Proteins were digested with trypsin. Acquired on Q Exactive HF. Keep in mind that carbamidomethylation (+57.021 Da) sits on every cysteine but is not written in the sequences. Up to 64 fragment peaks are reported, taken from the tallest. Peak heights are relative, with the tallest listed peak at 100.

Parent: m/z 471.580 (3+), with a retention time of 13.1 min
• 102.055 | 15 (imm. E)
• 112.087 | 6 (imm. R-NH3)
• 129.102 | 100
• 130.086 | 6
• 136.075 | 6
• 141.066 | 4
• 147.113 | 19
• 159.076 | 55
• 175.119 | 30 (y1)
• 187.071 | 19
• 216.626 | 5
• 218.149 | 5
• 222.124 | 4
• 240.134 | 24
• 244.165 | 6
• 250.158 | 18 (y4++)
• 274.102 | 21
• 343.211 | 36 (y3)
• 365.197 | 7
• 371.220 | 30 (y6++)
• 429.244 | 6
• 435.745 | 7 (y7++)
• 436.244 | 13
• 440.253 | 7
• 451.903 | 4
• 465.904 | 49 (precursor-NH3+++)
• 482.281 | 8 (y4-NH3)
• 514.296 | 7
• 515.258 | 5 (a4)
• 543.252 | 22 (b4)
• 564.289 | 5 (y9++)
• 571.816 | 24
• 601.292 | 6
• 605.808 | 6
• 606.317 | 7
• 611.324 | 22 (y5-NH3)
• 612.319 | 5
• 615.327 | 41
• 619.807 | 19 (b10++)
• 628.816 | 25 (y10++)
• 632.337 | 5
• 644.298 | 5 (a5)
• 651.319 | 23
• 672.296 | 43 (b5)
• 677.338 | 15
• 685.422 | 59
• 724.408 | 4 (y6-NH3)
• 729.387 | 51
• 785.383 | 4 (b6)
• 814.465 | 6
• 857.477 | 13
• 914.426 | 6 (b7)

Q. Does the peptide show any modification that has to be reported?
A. No.

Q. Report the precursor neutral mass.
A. 1411.718 Da, found by subtracting 1.00728 from the m/z and multiplying the difference by 3.

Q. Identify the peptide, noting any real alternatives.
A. REQEELERPAR (prob. 0.99)